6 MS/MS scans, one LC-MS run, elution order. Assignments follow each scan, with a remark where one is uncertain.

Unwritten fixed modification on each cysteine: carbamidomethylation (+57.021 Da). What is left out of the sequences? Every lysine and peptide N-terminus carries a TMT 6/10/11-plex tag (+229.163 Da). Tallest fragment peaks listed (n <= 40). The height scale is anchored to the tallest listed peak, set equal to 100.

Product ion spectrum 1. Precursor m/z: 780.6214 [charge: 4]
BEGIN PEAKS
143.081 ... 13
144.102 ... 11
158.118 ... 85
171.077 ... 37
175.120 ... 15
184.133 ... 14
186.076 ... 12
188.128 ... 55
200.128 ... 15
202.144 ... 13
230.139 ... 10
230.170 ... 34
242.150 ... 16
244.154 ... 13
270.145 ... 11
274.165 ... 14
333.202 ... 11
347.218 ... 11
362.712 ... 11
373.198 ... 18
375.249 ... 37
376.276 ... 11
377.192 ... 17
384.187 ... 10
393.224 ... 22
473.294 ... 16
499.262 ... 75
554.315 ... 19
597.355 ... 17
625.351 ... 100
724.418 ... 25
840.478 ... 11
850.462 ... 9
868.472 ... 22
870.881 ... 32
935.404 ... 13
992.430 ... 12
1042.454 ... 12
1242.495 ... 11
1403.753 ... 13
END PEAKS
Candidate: GPP(ox)GAVGSP(ox)GVNGAP(ox)GEAGRDGNP(ox)GSDGPP(ox)GR
Estimated probability: 35%
Observed mass: 3118.456 Da
What each peak is: 175.120: y1, 499.262: y5, 1042.454: y11, 870.881: y18++, 554.315: b4, 625.351: b5, 724.418: b6, 868.472: b8, 850.462: b8-H2O, 597.355: a5, 840.478: a8, 270.145: int P(ox)GV, 384.187: int P(ox)GVN, 230.170: cleaved tag

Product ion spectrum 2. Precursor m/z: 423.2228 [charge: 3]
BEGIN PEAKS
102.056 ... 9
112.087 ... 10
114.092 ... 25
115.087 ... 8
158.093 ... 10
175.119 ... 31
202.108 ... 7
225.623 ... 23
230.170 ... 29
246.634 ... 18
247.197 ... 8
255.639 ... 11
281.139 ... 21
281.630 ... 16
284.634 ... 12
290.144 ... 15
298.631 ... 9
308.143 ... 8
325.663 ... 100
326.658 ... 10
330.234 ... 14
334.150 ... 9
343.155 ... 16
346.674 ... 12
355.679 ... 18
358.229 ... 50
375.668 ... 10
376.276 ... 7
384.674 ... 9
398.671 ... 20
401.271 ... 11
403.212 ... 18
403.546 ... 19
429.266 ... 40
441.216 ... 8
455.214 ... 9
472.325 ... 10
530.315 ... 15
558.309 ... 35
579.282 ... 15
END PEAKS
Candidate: QAEAELALR + a calcium ion in place of two protons (+37.947 Da) (site open)
Estimated probability: 90%
Protein match: Plectin (Plec, Q9QXS1); Location: 1657-1665; Protein's organism: Mus musculus; Observed mass: 1266.647 Da
What each peak is: 175.119: y1, 472.325: y4, 355.679: y6++, 358.229: b1, 429.266: b2, 558.309: b3, 158.093: y1-NH3, 346.674: y6-H2O++, 330.234: a1, 401.271: a2, 530.315: a3, 102.056: immonium E, 112.087: immonium R-NH3, 230.170: cleaved tag

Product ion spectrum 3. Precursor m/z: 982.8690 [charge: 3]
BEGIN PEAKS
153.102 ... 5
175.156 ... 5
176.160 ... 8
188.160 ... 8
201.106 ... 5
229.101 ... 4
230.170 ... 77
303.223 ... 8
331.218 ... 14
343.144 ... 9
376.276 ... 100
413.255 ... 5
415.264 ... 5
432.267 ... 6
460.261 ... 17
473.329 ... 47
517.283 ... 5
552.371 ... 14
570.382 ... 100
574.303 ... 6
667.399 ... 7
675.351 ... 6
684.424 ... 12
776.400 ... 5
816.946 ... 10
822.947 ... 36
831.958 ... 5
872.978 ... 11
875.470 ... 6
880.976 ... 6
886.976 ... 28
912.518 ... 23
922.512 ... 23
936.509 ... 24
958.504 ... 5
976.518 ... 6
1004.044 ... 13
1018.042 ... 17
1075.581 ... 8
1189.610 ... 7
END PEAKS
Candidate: TEGGTTVTVKD(-h2o)DQVYPMNPPK
Estimated probability: 40%
Could also be: TEGGTTVTVKDD(-h2o)QVYPMNPPK [40%]
Protein match: Myosin-1 (Myh1, Q5SX40); Location: 64-84; Protein's organism: Mus musculus; Observed mass: 2945.585 Da
What each peak is (top candidate): 376.276: y1, 473.329: y2, 570.382: y3, 684.424: y4, 912.518: y6, 331.218: b1, 460.261: b2, 517.283: b3, 574.303: b4, 675.351: b5, 776.400: b6, 875.470: b7, 976.518: b8, 1075.581: b9, 822.947: b12++, 886.976: b13++, 936.509: b14++, 1018.042: b15++, 552.371: y3-H2O, 667.399: y4-NH3, 958.504: b8-H2O, 303.223: a1, 432.267: a2, 201.106: int PM-CO, 229.101: int PM, 343.144: int PMN, 230.170: cleaved tag

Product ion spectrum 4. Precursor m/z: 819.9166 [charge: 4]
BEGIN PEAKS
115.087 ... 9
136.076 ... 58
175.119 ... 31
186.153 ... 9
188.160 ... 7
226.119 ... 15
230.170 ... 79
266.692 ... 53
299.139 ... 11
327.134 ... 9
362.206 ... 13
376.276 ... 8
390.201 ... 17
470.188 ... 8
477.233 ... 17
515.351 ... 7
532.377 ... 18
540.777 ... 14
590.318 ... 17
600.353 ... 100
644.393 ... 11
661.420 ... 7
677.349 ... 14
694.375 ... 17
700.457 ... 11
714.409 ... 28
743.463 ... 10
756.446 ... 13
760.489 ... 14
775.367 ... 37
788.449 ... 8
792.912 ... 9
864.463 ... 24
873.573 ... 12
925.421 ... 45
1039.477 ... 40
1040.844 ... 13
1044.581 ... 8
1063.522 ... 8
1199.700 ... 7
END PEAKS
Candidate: CSLSW(kyn)GRPQEDGGADIDYYIVEKR
Estimated probability: 85%
Calculated monoisotopic mass: 3275.6287 Da; Protein match: Titin (Ttn, A2ASS6); Location: 27689-27712; Protein's organism: Mus musculus; Observed mass: 3275.637 Da
What each peak is: 175.119: y1, 532.377: y2, 266.692: y2++, 661.420: y3, 760.489: y4, 873.573: y5, 1199.700: y7, 600.353: y7++, 714.409: y9++, 864.463: y13++, 390.201: b1, 477.233: b2, 590.318: b3, 677.349: b4, 540.777: b7++, 775.367: b11++, 925.421: b15++, 1039.477: b17++, 515.351: y2-NH3, 644.393: y3-NH3, 743.463: y4-NH3, 1063.522: b7-NH3, 362.206: a1, 226.119: int PQ, 299.139: int YY-CO, 327.134: int YY, 470.188: int PQED, 136.076: immonium Y, 230.170: cleaved tag

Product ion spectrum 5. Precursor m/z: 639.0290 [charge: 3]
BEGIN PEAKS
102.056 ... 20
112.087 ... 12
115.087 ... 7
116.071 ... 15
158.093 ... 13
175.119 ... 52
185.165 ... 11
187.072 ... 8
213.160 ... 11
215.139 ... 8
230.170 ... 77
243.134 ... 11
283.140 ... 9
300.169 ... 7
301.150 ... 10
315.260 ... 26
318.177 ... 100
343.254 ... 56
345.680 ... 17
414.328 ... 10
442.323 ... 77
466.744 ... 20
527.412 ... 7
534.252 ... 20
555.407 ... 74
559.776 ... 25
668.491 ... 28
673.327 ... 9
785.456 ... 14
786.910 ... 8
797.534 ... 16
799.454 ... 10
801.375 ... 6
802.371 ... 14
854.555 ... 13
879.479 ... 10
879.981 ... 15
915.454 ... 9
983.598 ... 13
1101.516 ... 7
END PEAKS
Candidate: LVILEGELERSEE(me)R
Estimated probability: 90%
Calculated monoisotopic mass: 1914.0625 Da; Protein match: Tropomyosin beta chain (Tpm2, P58774); Location: 169-182; Protein's organism: Mus musculus; Observed mass: 1914.065 Da
What each peak is: 175.119: y1, 318.177: y2, 534.252: y4, 345.680: y5++, 466.744: y7++, 559.776: y9++, 786.910: y13++, 343.254: b1, 442.323: b2, 555.407: b3, 668.491: b4, 797.534: b5, 854.555: b6, 983.598: b7, 799.454: b12++, 158.093: y1-NH3, 300.169: y2-H2O, 301.150: y2-NH3, 673.327: y5-NH3, 802.371: y6-NH3, 915.454: y7-NH3, 1101.516: y9-NH3, 315.260: a1, 414.328: a2, 527.412: a3, 185.165: int VI-CO, 187.072: int EG, 213.160: int VI, 215.139: int LE-CO, 243.134: int LE, 102.056: immonium E, 112.087: immonium R-NH3, 230.170: cleaved tag

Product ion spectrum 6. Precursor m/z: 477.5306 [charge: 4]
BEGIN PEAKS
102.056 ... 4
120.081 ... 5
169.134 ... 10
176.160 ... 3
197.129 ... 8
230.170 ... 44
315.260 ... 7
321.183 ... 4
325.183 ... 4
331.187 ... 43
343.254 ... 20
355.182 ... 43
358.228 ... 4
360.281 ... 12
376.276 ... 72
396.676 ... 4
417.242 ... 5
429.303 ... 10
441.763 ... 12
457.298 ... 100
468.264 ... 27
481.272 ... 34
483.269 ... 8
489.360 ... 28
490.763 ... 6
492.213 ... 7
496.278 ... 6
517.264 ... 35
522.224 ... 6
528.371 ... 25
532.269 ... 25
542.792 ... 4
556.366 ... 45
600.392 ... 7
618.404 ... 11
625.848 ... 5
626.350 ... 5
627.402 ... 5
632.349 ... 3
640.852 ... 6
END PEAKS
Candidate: LNVAPVSDIIEIK plus a calcium ion in place of two protons (+37.947 Da), site not determined
Estimated probability: 90%
Protein match: Electron transfer flavoprotein subunit alpha, mitochondrial (Etfa, Q99LC5); Location: 127-139; Protein's organism: Mus musculus; Observed mass: 1906.093 Da
What each peak is: 376.276: y1, 489.360: y2, 618.404: y3, 542.792: y7++, 640.852: y9++, 343.254: b1, 457.298: b2, 556.366: b3, 627.402: b4, 600.392: y3-H2O, 490.763: y6-NH3++, 315.260: a1, 429.303: a2, 528.371: a3, 169.134: int PV-CO, 197.129: int PV, 102.056: immonium E, 230.170: cleaved tag

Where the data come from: Origin (species): Mus musculus. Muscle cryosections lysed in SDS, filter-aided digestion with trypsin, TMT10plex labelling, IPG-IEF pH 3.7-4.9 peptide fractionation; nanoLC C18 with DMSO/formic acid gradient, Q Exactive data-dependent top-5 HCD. Conditions of this sample: strain: C57BL/6 background; material: tibialis anterior muscle; health: mixed: healthy and Duchenne muscular dystrophy models; time: 16 weeks of age; multiplexed genotypes: wild type, mdx, mdx52 (3 mice each); fraction: IEF fraction 48. The peptides come from proteins digested with trypsin. Run on Q Exactive, fragmented with HCD.